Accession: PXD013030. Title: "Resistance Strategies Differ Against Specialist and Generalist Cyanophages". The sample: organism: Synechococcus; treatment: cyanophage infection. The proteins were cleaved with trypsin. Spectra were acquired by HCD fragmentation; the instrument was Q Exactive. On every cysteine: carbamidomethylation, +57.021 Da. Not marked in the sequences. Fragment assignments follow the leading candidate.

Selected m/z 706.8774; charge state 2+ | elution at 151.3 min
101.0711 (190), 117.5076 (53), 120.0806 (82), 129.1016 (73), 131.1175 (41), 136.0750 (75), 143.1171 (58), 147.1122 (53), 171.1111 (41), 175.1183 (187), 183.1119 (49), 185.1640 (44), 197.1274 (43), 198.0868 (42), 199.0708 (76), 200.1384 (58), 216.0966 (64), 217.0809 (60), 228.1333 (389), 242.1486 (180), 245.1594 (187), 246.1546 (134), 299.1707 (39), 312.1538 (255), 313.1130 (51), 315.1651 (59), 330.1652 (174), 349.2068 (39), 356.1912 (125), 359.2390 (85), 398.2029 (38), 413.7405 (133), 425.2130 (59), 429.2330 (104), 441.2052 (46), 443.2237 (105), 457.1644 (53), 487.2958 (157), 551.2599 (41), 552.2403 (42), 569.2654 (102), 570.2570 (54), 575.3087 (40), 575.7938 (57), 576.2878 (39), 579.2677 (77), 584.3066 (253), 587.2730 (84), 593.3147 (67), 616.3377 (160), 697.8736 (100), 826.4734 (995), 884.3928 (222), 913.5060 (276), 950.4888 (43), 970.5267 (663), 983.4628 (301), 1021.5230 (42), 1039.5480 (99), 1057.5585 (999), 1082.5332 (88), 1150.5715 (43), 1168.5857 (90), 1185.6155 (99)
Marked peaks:
175.1183 y1 +R
246.1546 y2 +A
359.2390 y3 +L
487.2958 y4 +Q
616.3377 y5 +E
826.4734 y7 +PL
413.7405 y7 2+
913.5060 y8 +S
970.5267 y9 +G
1057.5585 y10 +S
1185.6155 y11 +Q
593.3147 y11 2+
228.1333 b3 +GGL
356.1912 b4 +Q
443.2237 b5 +S
587.2730 b7 +GS
1039.5480 y10-H2O
1168.5857 y11-NH3
584.3066 y11-H2O 2+
425.2130 b5-H2O
569.2654 b7-H2O
1150.5715 b12-NH3
200.1384 a3
697.8736 p-H2O 2+
143.1171 internal GL-CO
171.1111 internal GL
198.0868 internal QS-H2O
216.0966 internal QS
242.1486 internal LQ
299.1707 internal GLQ
101.0711 imm(Q)
Peptide candidates:
* GGLQSGSPLEQLAR, 99%
Modifications: none; Formula: C59H101N19O21; Share of listed intensity explained: 69%; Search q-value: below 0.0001